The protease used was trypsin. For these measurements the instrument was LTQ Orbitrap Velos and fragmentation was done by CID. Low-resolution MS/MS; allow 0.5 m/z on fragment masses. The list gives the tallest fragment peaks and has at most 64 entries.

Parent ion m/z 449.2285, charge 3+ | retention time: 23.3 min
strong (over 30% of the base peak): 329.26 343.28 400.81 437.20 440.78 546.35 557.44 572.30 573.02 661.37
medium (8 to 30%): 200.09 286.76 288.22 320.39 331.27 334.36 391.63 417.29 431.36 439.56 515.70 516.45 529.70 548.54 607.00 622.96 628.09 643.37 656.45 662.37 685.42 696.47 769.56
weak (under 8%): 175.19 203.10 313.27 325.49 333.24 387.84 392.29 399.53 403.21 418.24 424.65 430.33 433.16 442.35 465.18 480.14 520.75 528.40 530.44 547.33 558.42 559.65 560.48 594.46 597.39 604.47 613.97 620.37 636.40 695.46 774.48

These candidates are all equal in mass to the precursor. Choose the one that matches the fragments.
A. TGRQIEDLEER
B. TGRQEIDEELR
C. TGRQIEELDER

B
Matched b and y ions by option: 11 for A, 18 for B and 8 for C.

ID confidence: almost certain, 99%
Explained peaks: y1 at 175.19, b5 2+ at 286.76, y2 at 288.22, y5 2+ at 331.27, b6-H2O 2+ at 334.36, b6 2+ at 343.28, y6 2+ at 387.84, b7 2+ at 400.81, y3 at 417.29, y3 isotope at 418.24, y4-H2O at 528.40, b9 2+ at 529.70, y4 at 546.35, y4 isotope at 547.33, b5 at 572.30, y9 2+ at 594.46, y10 2+ at 622.96, y5-H2O at 643.37, y5 at 661.37, y5 isotope at 662.37, b6 at 685.42, y6 at 774.48